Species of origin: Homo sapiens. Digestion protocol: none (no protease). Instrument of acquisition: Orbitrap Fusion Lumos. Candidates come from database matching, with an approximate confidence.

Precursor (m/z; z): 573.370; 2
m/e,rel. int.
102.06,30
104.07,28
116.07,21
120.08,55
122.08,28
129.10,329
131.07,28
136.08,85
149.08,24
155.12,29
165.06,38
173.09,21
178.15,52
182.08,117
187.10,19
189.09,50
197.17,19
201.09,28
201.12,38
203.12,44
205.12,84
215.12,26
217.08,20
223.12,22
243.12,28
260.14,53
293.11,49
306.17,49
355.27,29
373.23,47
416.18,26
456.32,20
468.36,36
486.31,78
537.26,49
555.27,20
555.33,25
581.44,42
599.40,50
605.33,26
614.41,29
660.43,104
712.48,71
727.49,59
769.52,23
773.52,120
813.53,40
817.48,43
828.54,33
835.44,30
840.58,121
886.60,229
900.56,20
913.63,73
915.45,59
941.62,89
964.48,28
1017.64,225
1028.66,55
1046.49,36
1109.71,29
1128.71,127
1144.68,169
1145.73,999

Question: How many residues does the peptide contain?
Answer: 10 amino acid residues.

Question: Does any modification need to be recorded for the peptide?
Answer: No, none.

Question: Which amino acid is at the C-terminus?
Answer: V = valine.

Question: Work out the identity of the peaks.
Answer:
  205.12 y2
  243.12 b2-NH3
  260.14 b2
  306.17 y3
  355.27 internal IIK
  373.23 b3
  456.32 internal KLIT
  468.36 internal IIKL
  486.31 b4
  614.41 b5
  660.43 y6
  727.49 b6
  773.52 y7
  840.58 b7
  886.60 y8
  913.63 a8
  941.62 b8
  1017.64 y9
  1028.66 b9
  1145.73 prec

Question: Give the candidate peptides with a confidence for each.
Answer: KMIIKLITSV (prob. 0.99)

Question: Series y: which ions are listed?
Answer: y2, y3, y6, y7, y8 and y9.

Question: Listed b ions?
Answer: b2, b3, b4, b5, b6, b7, b8 and b9.

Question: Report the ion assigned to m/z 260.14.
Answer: At m/z 260.14 the ion is b2, which denotes the first 2 residues (KM), charge 1+.

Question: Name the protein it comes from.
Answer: Glycogen phosphorylase, liver form (PYGL, P06737), residues 618 to 627.